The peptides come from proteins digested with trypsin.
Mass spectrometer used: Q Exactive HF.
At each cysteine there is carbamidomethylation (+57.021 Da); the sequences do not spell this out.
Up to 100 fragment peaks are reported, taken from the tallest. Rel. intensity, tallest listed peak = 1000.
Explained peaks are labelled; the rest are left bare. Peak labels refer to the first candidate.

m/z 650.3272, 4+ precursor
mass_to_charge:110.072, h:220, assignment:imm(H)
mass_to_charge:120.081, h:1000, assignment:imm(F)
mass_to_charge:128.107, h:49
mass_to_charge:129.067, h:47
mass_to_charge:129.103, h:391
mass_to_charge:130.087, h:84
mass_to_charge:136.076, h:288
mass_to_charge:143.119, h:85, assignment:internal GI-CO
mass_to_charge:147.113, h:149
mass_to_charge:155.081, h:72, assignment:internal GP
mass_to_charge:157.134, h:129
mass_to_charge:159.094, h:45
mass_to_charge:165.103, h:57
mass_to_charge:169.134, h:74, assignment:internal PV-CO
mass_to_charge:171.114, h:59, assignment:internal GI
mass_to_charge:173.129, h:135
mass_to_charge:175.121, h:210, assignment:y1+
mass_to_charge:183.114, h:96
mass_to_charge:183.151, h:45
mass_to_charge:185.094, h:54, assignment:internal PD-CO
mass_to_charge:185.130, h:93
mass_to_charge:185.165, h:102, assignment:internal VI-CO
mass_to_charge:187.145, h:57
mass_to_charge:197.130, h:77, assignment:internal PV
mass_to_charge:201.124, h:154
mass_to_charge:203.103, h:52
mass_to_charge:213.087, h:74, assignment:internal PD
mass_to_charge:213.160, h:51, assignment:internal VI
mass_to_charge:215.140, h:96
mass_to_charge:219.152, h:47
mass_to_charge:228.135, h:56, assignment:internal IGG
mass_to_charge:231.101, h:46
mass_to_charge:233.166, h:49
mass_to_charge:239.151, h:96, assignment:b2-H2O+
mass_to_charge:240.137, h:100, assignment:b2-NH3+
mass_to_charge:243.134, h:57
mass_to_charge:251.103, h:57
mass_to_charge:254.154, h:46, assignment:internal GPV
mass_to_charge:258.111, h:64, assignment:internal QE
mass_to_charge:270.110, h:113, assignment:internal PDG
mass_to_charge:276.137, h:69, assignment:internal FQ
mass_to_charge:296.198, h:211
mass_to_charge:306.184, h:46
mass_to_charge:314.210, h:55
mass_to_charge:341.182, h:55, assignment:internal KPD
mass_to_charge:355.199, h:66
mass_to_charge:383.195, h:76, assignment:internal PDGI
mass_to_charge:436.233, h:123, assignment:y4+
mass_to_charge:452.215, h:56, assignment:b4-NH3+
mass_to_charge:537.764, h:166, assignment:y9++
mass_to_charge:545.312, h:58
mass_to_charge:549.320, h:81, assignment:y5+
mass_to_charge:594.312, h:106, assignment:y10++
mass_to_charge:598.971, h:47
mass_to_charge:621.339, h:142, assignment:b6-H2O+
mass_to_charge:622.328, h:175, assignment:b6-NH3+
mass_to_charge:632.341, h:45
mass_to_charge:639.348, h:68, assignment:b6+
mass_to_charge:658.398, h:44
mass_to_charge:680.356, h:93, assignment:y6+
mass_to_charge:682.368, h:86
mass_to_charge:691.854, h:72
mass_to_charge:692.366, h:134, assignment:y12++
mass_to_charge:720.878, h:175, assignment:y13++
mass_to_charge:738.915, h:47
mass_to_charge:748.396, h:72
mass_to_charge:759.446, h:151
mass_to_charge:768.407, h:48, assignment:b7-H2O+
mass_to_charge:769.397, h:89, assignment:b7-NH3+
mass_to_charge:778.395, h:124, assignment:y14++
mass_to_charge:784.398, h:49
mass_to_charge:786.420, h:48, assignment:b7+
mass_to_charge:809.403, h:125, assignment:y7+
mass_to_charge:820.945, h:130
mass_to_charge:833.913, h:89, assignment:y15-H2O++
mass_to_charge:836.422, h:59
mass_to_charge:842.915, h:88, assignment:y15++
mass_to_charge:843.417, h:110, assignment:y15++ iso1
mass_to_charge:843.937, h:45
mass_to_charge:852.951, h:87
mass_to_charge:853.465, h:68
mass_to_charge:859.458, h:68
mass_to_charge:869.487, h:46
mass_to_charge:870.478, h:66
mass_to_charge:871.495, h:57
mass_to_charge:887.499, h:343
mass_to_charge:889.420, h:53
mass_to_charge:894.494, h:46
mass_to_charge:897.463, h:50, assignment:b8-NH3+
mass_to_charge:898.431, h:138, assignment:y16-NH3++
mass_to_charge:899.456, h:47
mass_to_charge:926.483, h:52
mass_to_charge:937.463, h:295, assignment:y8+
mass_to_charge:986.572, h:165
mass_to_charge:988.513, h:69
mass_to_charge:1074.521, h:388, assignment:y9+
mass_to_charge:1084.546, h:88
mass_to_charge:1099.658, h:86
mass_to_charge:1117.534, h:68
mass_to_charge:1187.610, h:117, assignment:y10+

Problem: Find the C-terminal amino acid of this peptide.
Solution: R, arginine.

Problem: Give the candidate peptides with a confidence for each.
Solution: QKPDGIFQEDGPVIHQEMIGGFR
Estimated probability: 0.99
Close rivals: -

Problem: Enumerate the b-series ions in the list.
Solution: b6 and b7.

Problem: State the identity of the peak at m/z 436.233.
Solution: m/z 436.233 is y4+: the last 4 residues (GGFR), charge 1+.

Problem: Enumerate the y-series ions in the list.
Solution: y1, y4, y5, y6, y7, y8, y9, y10, y12, y13, y14 and y15.